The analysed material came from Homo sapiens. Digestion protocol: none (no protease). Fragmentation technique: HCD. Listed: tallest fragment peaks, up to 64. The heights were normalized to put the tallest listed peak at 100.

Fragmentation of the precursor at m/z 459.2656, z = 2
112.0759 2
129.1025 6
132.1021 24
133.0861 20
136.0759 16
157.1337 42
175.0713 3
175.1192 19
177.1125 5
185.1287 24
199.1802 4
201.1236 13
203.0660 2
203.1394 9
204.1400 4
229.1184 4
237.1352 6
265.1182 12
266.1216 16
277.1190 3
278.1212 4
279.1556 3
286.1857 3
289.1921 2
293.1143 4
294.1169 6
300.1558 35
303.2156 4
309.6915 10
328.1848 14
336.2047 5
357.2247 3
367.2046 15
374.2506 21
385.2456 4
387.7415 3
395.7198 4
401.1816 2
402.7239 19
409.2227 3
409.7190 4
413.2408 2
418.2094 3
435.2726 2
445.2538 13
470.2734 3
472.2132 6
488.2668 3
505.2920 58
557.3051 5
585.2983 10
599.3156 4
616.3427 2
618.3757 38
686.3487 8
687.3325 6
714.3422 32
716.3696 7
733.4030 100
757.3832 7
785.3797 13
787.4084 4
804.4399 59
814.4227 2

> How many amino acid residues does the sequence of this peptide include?
8 residues in total.

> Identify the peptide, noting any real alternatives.
#1 LADIMAKR	very high, 99%

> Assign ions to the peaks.
ion	m/z
y6	733.4030
y7	804.4399
y4	505.2920
a2	157.1337
y5	618.3757
b3	300.1558
b2	185.1287
y3	374.2506
y1	175.1192
y7^2+	402.7239
y6^2+	367.2046
DI-28 internal	201.1236
y5^2+	309.6915
y6-17	716.3696
a4	385.2456
y2	303.2156
DI internal	229.1184
y7-17	787.4084
y2-17	286.1857
y3-17	357.2247
y4-17	488.2668
b4	413.2408

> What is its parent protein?
Large ribosomal subunit protein eL24 (RPL24, P83731), residues 87 to 94.